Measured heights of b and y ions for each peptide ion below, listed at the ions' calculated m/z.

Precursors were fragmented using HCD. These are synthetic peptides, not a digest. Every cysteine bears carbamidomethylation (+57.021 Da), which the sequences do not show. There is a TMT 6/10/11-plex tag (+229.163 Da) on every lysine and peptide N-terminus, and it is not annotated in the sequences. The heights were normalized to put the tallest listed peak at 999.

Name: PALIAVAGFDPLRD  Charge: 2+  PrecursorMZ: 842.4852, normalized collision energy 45
m/z 290.1459 abundance 80 ion y2
m/z 327.2230 abundance 20 ion b1
m/z 398.2601 abundance 500 ion b2
m/z 500.2827 abundance 999 ion y4
m/z 511.3441 abundance 400 ion b3
m/z 587.3168 abundance 30 ion y11++
m/z 624.4282 abundance 230 ion b4
m/z 695.4653 abundance 310 ion b5
m/z 794.5338 abundance 70 ion b6
m/z 865.5709 abundance 30 ion b7
m/z 922.5923 abundance 30 ion b8
m/z 1060.5422 abundance 20 ion y10
m/z 1184.6876 abundance 20 ion b10

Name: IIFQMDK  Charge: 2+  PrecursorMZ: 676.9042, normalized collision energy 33
m/z 343.2543 abundance 999 ion b1
m/z 376.2757 abundance 969 ion y1
m/z 456.3383 abundance 569 ion b2
m/z 491.3027 abundance 160 ion y2
m/z 603.4067 abundance 200 ion b3
m/z 622.3431 abundance 210 ion y3
m/z 731.4653 abundance 160 ion b4
m/z 750.4017 abundance 160 ion y4
m/z 862.5058 abundance 50 ion b5
m/z 897.4702 abundance 270 ion y5
m/z 977.5328 abundance 170 ion b6
m/z 1010.5542 abundance 260 ion y6

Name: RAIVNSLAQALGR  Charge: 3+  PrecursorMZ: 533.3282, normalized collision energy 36
m/z 175.1190 abundance 210 ion y1
m/z 193.6393 abundance 50 ion b1++
m/z 229.1579 abundance 70 ion b2++
m/z 232.1404 abundance 100 ion y2
m/z 272.6637 abundance 10 ion y5++
m/z 285.6999 abundance 70 ion b3++
m/z 308.1823 abundance 20 ion y6++
m/z 335.2341 abundance 80 ion b4++
m/z 345.2245 abundance 130 ion y3
m/z 386.2713 abundance 20 ion b1
m/z 392.2556 abundance 270 ion b5++
m/z 416.2616 abundance 370 ion y4
m/z 435.7716 abundance 569 ion b6++
m/z 457.3084 abundance 10 ion b2
m/z 492.3136 abundance 440 ion b7++
m/z 527.8322 abundance 370 ion b8++
m/z 544.3202 abundance 450 ion y5
m/z 570.3925 abundance 40 ion b3
m/z 591.8615 abundance 460 ion b9++
m/z 615.3573 abundance 999 ion y6
m/z 627.3800 abundance 290 ion b10++
m/z 669.4609 abundance 70 ion b4
m/z 683.9221 abundance 50 ion b11++
m/z 712.4328 abundance 70 ion b12++
m/z 728.4413 abundance 220 ion y7
m/z 783.5038 abundance 80 ion b5
m/z 815.4734 abundance 200 ion y8
m/z 870.5359 abundance 180 ion b6
m/z 929.5163 abundance 150 ion y9
m/z 983.6199 abundance 50 ion b7
m/z 1028.5847 abundance 40 ion y10
m/z 1054.6571 abundance 90 ion b8
m/z 1141.6688 abundance 20 ion y11
m/z 1182.7156 abundance 10 ion b9
m/z 1212.7059 abundance 20 ion y12
m/z 1253.7527 abundance 10 ion b10

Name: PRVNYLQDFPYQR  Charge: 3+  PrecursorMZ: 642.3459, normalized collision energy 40
m/z 175.1190 abundance 539 ion y1
m/z 242.1657 abundance 100 ion b2++
m/z 282.1505 abundance 80 ion y4++
m/z 291.6999 abundance 10 ion b3++
m/z 303.1775 abundance 100 ion y2
m/z 348.7213 abundance 170 ion b4++
m/z 430.2530 abundance 200 ion b5++
m/z 466.2408 abundance 80 ion y3
m/z 483.3241 abundance 20 ion b2
m/z 486.7950 abundance 150 ion b6++
m/z 550.8243 abundance 160 ion b7++
m/z 563.2936 abundance 440 ion y4
m/z 582.3925 abundance 20 ion b3
m/z 608.3378 abundance 999 ion b8++
m/z 681.8720 abundance 100 ion b9++
m/z 696.4354 abundance 120 ion b4
m/z 710.3621 abundance 839 ion y5
m/z 730.3984 abundance 40 ion b10++
m/z 825.3890 abundance 160 ion y6
m/z 859.4988 abundance 120 ion b5
m/z 875.9594 abundance 50 ion b12++
m/z 953.4476 abundance 180 ion y7
m/z 972.5828 abundance 80 ion b6
m/z 1066.5316 abundance 90 ion y8
m/z 1100.6414 abundance 20 ion b7
m/z 1215.6683 abundance 220 ion b8
m/z 1229.5950 abundance 30 ion y9
m/z 1343.6378 abundance 30 ion y10
m/z 1362.7367 abundance 20 ion b9
m/z 1442.7063 abundance 20 ion y11

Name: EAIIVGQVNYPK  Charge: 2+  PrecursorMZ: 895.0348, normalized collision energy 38
m/z 359.2128 abundance 330 ion b1
m/z 376.2757 abundance 140 ion y1
m/z 430.2499 abundance 569 ion b2
m/z 473.3285 abundance 999 ion y2
m/z 543.3340 abundance 769 ion b3
m/z 636.3918 abundance 180 ion y3
m/z 656.4180 abundance 559 ion b4
m/z 750.4348 abundance 160 ion y4
m/z 755.4865 abundance 270 ion b5
m/z 812.5079 abundance 110 ion b6
m/z 849.5032 abundance 80 ion y5
m/z 940.5665 abundance 160 ion b7
m/z 977.5618 abundance 20 ion y6
m/z 1034.5833 abundance 130 ion y7
m/z 1039.6349 abundance 70 ion b8
m/z 1133.6516 abundance 80 ion y8
m/z 1153.6779 abundance 90 ion b9
m/z 1246.7357 abundance 40 ion y9
m/z 1316.7412 abundance 40 ion b10
m/z 1430.8568 abundance 10 ion y11

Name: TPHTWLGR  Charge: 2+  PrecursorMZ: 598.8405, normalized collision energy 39
m/z 175.1190 abundance 310 ion y1
m/z 232.1404 abundance 130 ion y2
m/z 331.2179 abundance 789 ion b1
m/z 333.6923 abundance 300 ion b4++
m/z 345.2245 abundance 50 ion y3
m/z 385.2088 abundance 70 ion y6++
m/z 426.7319 abundance 130 ion b5++
m/z 531.3038 abundance 120 ion y4
m/z 565.3296 abundance 150 ion b3
m/z 632.3515 abundance 150 ion y5
m/z 666.3773 abundance 160 ion b4
m/z 769.4104 abundance 70 ion y6
m/z 852.4565 abundance 60 ion b5
m/z 866.4631 abundance 999 ion y7

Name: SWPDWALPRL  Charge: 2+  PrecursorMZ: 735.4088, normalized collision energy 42
m/z 288.2030 abundance 30 ion y2
m/z 317.2022 abundance 929 ion b1
m/z 385.2558 abundance 360 ion y3
m/z 498.3398 abundance 90 ion y4
m/z 503.2816 abundance 509 ion b2
m/z 569.3770 abundance 100 ion y5
m/z 669.8615 abundance 40 ion b9++
m/z 715.3613 abundance 899 ion b4
m/z 755.4563 abundance 999 ion y6
m/z 870.4832 abundance 70 ion y7
m/z 901.4406 abundance 210 ion b5
m/z 967.5359 abundance 240 ion y8
m/z 972.4777 abundance 270 ion b6
m/z 1085.5618 abundance 60 ion b7
m/z 1153.6152 abundance 70 ion y9